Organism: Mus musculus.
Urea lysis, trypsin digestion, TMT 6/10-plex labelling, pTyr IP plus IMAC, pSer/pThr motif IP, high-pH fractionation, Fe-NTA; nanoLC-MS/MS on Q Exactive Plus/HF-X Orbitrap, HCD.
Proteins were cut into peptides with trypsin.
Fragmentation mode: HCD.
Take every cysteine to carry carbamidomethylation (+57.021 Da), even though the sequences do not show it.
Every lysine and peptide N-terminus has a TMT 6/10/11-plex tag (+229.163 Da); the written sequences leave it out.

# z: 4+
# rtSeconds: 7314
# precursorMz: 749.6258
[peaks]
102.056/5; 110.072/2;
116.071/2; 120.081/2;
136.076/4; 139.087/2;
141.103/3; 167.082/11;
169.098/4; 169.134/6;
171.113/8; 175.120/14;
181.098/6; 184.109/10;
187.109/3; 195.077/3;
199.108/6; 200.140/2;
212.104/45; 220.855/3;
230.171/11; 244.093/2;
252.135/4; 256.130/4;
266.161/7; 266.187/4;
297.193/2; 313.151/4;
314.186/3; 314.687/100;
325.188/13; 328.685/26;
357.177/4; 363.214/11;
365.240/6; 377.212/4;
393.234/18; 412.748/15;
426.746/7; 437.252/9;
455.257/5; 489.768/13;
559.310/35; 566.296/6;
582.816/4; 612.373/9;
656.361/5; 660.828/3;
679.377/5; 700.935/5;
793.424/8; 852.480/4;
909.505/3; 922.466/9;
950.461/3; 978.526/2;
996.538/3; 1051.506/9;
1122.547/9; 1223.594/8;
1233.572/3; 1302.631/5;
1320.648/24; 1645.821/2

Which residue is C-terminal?
Arginine, i.e. R.

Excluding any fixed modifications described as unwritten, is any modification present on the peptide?
Yes. Present: phosphorylation on S3.

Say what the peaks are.
| m/z | ion |
|---|---|
| 102.056 | imm(E) |
| 136.076 | imm(Y) |
| 175.120 | y1 |
| 230.171 | whole tag |
| 256.130 | int(SAP) |
| 325.188 | int(PNL) |
| 357.177 | int(ENL) |
| 365.240 | a1 |
| 393.234 | b1 |
| 437.252 | y3 |
| 559.310 | b3-H3PO4 |
| 566.296 | y4 |
| 656.361 | b4-H3PO4 |
| 660.828 | y11++ |
| 679.377 | y5 |
| 793.424 | y6 |
| 852.480 | b6-H3PO4 |
| 909.505 | b7-H3PO4 |
| 922.466 | y7 |
| 950.461 | b6 |
| 996.538 | b8-H3PO4 |
| 1051.506 | y8 |
| 1122.547 | y9 |
| 1223.594 | y10 |
| 1302.631 | y11-H2O |
| 1320.648 | y11 |

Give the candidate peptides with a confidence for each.
- YPS[Phospho]PPVGSVSAPNLPTAEENLEYVR (confidence 0.99)

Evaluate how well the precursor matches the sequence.
A theoretical m/z of 749.6217 puts the error at +5.4 ppm.

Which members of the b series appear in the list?
b1 and b6.

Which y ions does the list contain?
y1, y3, y4, y5, y6, y7, y8, y9, y10 and y11.